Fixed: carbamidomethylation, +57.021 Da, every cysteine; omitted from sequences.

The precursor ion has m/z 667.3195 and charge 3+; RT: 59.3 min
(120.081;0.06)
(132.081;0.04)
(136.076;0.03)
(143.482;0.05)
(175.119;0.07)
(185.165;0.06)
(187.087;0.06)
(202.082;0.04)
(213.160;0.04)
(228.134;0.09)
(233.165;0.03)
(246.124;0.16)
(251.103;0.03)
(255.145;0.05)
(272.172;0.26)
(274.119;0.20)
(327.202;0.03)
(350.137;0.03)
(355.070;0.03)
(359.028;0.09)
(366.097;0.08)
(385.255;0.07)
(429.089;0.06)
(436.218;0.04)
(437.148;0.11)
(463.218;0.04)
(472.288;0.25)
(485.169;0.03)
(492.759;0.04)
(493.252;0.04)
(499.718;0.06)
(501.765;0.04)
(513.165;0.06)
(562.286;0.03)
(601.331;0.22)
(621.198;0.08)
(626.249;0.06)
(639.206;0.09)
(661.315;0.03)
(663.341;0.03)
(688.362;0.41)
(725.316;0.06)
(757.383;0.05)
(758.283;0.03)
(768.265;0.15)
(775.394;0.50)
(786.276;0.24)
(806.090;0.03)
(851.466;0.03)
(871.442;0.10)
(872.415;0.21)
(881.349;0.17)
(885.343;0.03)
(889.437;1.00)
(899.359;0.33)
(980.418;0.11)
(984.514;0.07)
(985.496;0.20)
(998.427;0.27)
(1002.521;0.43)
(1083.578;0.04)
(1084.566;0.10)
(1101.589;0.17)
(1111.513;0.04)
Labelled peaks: y1 175.119, y2 272.172, y3 385.255, y4 472.288, y5 601.331, y6 688.362, y7 775.394, y8 889.437, y9 1002.521, y9++ 501.765, y10 1101.589, b2 274.119, b3 437.148, b5 639.206, b6 786.276, b7 899.359, b8 998.427, b9 1111.513, y2-NH3 255.145, y4-NH3++ 228.134, y7-H2O 757.383, y8-NH3 872.415, y8-H2O++ 436.218, y9-H2O 984.514, y9-NH3 985.496, y9-H2O++ 492.759, y9-NH3++ 493.252, y10-H2O 1083.578, y10-NH3 1084.566, b5-H2O 621.198, b6-H2O 768.265, b7-H2O 881.349, b8-H2O 980.418, a2 246.124, a6 758.283, prec-H2O+++ 661.315, int. IV-CO 185.165, int. NS 202.082, int. IV 213.160, int. VLN 327.202, int. SDF 350.137, int. M(diox)SD 366.097, int. SDFI 463.218, int. M(diox)SDF 513.165, Imm-F 120.081
Best hit: SWM(diox)SDFIVLNSSESLPR
Match probability: 90%
Monoisotopic mass: 1998.9357 Da | Share of listed intensity explained: 89% | Backbone bonds with an ion: 14 of 16 | Taxon: Caenorhabditis elegans | Order not fixed by the main ion series: S1-W2, S4-D5

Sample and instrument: Sample source (organism): Caenorhabditis elegans. Conditions of this sample: treatment: BS3 cross-linking; dose: 0.5 mM BS3; extract: in-gel trypsin digest of cross-linked bands. The peptides come from proteins digested with trypsin. The peptides were measured on Orbitrap Ascend.